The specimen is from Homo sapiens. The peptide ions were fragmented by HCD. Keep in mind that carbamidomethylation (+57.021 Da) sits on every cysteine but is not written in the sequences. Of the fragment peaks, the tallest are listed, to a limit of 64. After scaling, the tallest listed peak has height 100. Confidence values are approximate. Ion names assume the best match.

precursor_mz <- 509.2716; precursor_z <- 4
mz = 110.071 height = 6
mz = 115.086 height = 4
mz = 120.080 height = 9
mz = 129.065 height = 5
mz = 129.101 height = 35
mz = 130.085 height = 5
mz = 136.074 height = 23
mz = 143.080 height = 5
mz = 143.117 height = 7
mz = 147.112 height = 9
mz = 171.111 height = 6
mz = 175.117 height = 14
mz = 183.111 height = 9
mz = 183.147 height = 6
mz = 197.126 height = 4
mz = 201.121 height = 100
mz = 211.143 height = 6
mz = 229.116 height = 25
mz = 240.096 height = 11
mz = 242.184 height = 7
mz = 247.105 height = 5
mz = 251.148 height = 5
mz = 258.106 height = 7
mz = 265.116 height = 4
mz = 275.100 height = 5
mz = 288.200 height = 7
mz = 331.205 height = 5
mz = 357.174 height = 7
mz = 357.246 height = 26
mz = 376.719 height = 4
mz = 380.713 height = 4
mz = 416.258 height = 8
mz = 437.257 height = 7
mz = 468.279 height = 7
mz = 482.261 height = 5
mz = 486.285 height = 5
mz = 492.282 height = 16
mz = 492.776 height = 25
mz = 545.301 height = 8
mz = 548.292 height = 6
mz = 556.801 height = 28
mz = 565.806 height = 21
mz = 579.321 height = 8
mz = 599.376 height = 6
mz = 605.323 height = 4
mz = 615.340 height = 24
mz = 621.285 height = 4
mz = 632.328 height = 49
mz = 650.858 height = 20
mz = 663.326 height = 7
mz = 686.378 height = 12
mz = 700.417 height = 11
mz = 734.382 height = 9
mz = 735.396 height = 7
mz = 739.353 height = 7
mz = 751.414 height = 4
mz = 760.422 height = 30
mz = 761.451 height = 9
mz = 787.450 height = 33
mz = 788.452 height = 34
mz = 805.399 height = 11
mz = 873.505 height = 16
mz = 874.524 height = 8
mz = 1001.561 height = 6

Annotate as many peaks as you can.
175.117 -> y1 +R | 288.200 -> y2 +I | 416.258 -> y3 +Q | 545.301 -> y4 +E | 632.328 -> y5 +S | 760.422 -> y6 +K | 380.713 -> y6++ | 873.505 -> y7 +L | 437.257 -> y7++ | 1001.561 -> y8 +Q | 565.806 -> y9++ +E | 615.340 -> y10++ +V | 650.858 -> y11++ +A | 686.378 -> y12++ +A | 242.184 -> b2 +LK | 663.326 -> b5 +EYE | 805.399 -> b7 +AA | 492.282 -> y8-H2O++ | 492.776 -> y8-NH3++ | 556.801 -> y9-H2O++ | 115.086 -> AA-CO internal | 143.080 -> AA internal | 143.117 -> AV-CO internal | 171.111 -> AV internal | 201.121 -> VE-CO internal | 229.116 -> VE internal | 240.096 -> EQ-H2O internal | 258.106 -> EQ internal | 357.174 -> VEQ internal | 136.074 -> imm Y

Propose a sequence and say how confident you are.
LKEYEAAVEQLKSEQIR
Certainty: very likely, 90%
Could also be: none

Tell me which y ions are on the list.
y1, y2, y3, y4, y5, y6, y7, y8, y9, y10, y11 and y12.

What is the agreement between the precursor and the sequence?
m/z calculated: 509.2771. Resulting error: -10.8 ppm.

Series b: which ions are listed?
b2, b5 and b7.